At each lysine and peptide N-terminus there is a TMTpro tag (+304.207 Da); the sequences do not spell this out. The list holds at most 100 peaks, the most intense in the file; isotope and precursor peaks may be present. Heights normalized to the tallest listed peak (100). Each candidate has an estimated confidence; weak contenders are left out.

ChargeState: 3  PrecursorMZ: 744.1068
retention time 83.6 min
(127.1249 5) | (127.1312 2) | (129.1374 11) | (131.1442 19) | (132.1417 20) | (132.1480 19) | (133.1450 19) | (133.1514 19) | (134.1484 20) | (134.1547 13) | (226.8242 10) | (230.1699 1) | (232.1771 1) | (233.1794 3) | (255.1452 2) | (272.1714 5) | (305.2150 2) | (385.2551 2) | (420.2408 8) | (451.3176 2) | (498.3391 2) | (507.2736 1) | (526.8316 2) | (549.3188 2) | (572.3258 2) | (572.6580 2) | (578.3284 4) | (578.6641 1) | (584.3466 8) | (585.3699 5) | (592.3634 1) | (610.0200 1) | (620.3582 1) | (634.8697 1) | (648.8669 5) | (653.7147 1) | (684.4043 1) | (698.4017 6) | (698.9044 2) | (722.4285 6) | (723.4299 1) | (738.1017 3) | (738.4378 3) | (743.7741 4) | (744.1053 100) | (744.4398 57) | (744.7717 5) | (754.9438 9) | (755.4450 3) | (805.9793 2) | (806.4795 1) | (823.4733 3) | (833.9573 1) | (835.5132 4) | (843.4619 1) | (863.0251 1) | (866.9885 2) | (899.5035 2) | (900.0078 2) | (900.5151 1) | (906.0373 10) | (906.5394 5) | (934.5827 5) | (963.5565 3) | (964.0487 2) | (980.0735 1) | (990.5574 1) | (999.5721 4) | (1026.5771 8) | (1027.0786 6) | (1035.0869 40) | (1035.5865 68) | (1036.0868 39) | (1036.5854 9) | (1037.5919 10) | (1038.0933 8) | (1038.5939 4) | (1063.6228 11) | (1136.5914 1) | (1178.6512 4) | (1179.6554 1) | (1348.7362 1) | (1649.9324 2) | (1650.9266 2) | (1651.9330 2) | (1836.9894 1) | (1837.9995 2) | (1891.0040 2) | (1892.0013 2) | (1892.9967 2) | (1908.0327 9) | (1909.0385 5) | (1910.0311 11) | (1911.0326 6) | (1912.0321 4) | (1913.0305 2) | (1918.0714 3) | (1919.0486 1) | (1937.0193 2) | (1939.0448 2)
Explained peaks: 272.1714 (y2) | 385.2551 (y3) | 498.3391 (y4) | 585.3699 (y5) | 722.4285 (y6) | 835.5132 (y7) | 934.5827 (y8) | 1063.6228 (y9) | 1178.6512 (y10) | 805.9793 (y11^2+) | 906.0373 (y13^2+) | 420.2408 (b1) | 507.2736 (b2) | 620.3582 (b3) | 526.8316 (b4^2+) | 584.3466 (b5^2+) | 648.8669 (b6^2+) | 698.4017 (b7^2+) | 754.9438 (b8^2+) | 823.4733 (b9^2+) | 866.9885 (b10^2+) | 980.0735 (b12^2+) | 255.1452 (y2-17) | 592.3634 (a3) | 738.1017 (precursor-18^3+) | 744.1053 (precursor^3+) | 305.2150 (cleaved tag) | 127.1249 (reporter ion) | 127.1312 (reporter ion) | 129.1374 (reporter ion) | 131.1442 (reporter ion) | 132.1417 (reporter ion) | 132.1480 (reporter ion) | 133.1450 (reporter ion) | 133.1514 (reporter ion) | 134.1484 (reporter ion) | 134.1547 (reporter ion) | 698.9044 (b7^2+ isotope) | 723.4299 (y6 isotope) | 738.4378 (precursor-18^3+ isotope) | 744.4398 (precursor^3+ isotope) | 744.7717 (precursor^3+ 2nd isotope) | 755.4450 (b8^2+ isotope) | 806.4795 (y11^2+ isotope) | 906.5394 (y13^2+ isotope) | 1179.6554 (y10 isotope)
Best hit: DSLKDEVLHSLLPR (prob. 99%)
Modified residues: only the fixed ones | Formula: C87[13C]14H170N22[15N]4O29 | Calculated mass: 2229.2978 Da | Error: +0.3 ppm | Observed mass: 2229.299 Da | Order taken from the database: P13-R14

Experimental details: Digestion enzyme: trypsin. Instrument: Orbitrap Fusion Lumos.